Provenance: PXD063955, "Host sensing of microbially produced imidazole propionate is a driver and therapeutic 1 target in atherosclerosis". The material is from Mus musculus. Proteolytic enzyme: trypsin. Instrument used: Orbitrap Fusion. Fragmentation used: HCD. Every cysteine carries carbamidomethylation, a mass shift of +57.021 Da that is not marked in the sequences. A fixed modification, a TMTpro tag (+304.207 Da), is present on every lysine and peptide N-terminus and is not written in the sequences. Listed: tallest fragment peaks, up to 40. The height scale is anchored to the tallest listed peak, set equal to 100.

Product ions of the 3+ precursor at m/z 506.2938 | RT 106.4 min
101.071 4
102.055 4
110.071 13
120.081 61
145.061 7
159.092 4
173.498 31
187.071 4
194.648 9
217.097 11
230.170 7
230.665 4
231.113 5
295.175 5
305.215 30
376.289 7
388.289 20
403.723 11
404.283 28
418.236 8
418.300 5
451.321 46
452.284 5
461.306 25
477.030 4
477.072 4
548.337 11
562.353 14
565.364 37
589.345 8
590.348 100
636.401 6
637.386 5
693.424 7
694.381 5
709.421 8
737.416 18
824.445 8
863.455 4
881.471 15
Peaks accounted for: 102.055 imm(E) | 120.081 imm(F) | 145.061 int(SG) | 187.071 int(GE) | 305.215 intact tag | 376.289 a1 | 404.283 b1 | 451.321 y1 | 461.306 b2 | 548.337 y2-NH3 | 562.353 a3 | 565.364 y2 | 590.348 b3 | 636.401 y3 | 693.424 y4 | 709.421 a4 | 737.416 b4 | 824.445 b5 | 863.455 b6-H2O | 881.471 b6
Assignment: VGEFSGANK, near certain, 99%
Modifications: only the fixed ones
Precursor mass error: +3.5 ppm
Share of listed intensity explained: 73%
Cleavages seen: 8 of 8
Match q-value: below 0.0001
Taxon: Mus musculus
Neutral mass: 1515.860 Da